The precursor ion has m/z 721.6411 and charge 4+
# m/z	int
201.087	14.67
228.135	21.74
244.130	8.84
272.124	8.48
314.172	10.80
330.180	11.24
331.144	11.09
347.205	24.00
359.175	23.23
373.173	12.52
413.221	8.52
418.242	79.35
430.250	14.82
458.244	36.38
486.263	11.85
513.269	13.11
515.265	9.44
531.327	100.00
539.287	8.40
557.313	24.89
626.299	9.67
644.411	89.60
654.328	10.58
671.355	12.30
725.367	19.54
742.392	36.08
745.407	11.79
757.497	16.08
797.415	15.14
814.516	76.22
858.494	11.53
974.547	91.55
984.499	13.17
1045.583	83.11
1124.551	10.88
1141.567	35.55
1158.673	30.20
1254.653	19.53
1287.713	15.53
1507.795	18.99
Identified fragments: [(201.09, "AE internal"), (228.14, "b3+"), (244.13, "TAA internal"), (272.12, "AAE internal"), (314.17, "AEL internal"), (330.18, "y3-NH3+"), (331.14, "C(+57.02)GL internal"), (347.21, "y3+"), (359.18, "b4+"), (373.17, "TAAE internal"), (418.24, "y4+"), (430.25, "a5+"), (458.24, "b5+"), (513.27, "PTSNI internal"), (531.33, "y5+"), (557.31, "b6+"), (644.41, "y6+"), (654.33, "b7-NH3+"), (671.36, "b7+"), (725.37, "b8-NH3+"), (742.39, "b8+"), (757.50, "y7+"), (814.52, "y8+"), (974.55, "y9+"), (1045.58, "y10+"), (1124.55, "b12-NH3+"), (1141.57, "b12+"), (1158.67, "y11+"), (1254.65, "b13+"), (1287.71, "y12+"), (1507.80, "b16-H2O+")]
Peptide candidates:
1. AGVMVVNAPTSNIVTAAELAC(+57.02)GLLIATAR (0.99)
PTMs: carbamidomethylation on C21
Theoretical neutral mass: 2882.5358 Da
Bond coverage: 18 of 28
From protein: D-3-phosphoglycerate dehydrogenase (serA1, A0ABY3YXS1)
Location: 88-116
Residues the ladder does not order: A1-V3, P9-N12, V14-A17, T27-R29

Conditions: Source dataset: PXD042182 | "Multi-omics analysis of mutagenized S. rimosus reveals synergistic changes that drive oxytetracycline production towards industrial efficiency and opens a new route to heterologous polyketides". Taxon: Streptomyces rimosus subsp. rimosus. Experimental condition: material: cells. Protease used: trypsin. Instrument used: Q Exactive HF. Charge deconvolution was applied to those fragments whose charge was readable.